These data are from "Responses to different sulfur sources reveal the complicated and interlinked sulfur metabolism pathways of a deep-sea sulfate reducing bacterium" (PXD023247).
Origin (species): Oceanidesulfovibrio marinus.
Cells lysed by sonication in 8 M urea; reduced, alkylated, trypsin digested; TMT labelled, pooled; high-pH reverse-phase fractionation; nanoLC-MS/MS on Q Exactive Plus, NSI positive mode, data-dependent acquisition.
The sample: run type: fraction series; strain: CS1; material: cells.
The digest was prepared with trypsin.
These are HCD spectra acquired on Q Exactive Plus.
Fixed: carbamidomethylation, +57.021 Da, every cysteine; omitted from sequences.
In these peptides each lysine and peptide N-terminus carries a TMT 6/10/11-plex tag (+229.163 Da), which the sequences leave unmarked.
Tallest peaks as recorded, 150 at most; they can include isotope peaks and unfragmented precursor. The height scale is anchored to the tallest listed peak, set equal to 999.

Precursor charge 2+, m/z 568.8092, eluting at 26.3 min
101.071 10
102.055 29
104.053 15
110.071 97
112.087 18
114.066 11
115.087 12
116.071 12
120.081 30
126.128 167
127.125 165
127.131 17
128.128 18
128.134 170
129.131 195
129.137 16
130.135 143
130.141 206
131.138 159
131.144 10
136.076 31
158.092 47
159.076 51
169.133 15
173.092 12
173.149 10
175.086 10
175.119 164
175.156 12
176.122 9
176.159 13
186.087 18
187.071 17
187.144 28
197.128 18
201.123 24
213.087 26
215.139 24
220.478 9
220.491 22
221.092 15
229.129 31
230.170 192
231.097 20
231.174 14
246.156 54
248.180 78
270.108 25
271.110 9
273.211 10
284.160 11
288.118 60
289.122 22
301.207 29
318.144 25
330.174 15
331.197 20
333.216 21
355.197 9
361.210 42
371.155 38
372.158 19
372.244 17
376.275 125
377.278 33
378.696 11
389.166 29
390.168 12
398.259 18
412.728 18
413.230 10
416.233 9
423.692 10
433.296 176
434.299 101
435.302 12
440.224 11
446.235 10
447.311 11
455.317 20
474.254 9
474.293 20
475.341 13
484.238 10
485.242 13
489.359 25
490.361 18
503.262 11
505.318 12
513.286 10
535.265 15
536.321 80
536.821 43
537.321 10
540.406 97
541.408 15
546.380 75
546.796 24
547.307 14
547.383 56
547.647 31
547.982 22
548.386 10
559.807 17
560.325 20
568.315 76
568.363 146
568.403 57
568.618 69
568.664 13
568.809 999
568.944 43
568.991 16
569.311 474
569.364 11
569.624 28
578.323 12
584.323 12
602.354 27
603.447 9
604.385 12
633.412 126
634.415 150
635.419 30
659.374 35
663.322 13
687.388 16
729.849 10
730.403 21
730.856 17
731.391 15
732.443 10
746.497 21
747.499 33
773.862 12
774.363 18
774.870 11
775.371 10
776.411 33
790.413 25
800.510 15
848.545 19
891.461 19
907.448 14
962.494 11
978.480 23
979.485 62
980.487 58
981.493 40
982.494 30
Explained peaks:
101.071 immonium Q
104.053 immonium M
112.087 immonium R-NH3
126.128 tag reporter
127.125 tag reporter
127.131 tag reporter
128.128 tag reporter
128.134 tag reporter
129.131 tag reporter
129.137 tag reporter
130.135 tag reporter
130.141 tag reporter
131.138 tag reporter
131.144 tag reporter
158.092 y(1)-NH3
175.119 y(1)
176.122 y(1) iso1
229.129 y(2)-NH3
230.170 tag ion
231.174 tag ion iso1
246.156 y(2)
330.174 y(3)-NH3
333.216 a(1)
361.210 b(1)
474.293 b(2)
535.265 y(5)
559.807 precursor-H2O²⁺
568.809 precursor²⁺
569.311 precursor²⁺ iso1
602.354 b(3)
659.374 b(4)
663.322 y(6)
776.411 y(7)
790.413 b(5)
891.461 b(6)
962.494 b(7)
Shortlist:
1. MLQGMTAR	0.99
Calculated mass: 1135.6045 Da | Explained intensity: 51% | Measured neutral mass: 1135.604 Da | Termini: one end was not made by the enzyme | Residues whose order the peaks leave open: none